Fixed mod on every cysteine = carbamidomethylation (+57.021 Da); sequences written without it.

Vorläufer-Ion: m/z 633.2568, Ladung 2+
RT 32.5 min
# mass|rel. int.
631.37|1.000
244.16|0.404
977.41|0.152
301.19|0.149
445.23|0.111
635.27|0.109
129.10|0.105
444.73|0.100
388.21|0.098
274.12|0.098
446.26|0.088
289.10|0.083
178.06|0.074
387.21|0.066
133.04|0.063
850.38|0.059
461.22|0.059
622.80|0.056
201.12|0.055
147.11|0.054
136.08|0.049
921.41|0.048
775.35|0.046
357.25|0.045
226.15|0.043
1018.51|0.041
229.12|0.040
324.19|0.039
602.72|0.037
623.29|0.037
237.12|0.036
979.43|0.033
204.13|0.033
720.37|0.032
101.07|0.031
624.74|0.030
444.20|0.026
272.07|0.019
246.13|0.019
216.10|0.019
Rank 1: CQSDWQCPGK
Match confidence: near certain, 99%
Alternative assignments: -
Formula: C51H76N16O18S2; Calculated mass: 1264.4965 Da; Precursor mass error: +2.0 ppm; Bond coverage: 6 of 9; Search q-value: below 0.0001; Neutral mass: 1264.499 Da; Peptide ends: one end was not made by the enzyme; Order not fixed by the main ion series: C1-Q2, S3-D4, W5-Q6
Explained peaks:
147.11: y(1)+
204.13: y(2)+
301.19: y(3)+
461.22: y(4)+
775.35: y(6)+
977.41: y(8)+
289.10: b(2)+
129.10: y(1)-H2O+
272.07: b(2)-NH3+
133.04: a(1)+
624.74: precursor-NH3++
101.07: immonium Q

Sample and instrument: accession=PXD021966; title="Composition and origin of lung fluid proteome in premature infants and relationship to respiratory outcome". Sample from Homo sapiens. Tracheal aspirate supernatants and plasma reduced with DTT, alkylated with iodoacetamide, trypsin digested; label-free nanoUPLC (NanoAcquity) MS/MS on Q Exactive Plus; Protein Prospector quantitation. Recorded for this sample: material: tracheal aspirate; clinical group: intubated premature infant with lung injury. Proteins were digested with trypsin. Fragmentation was done with HCD.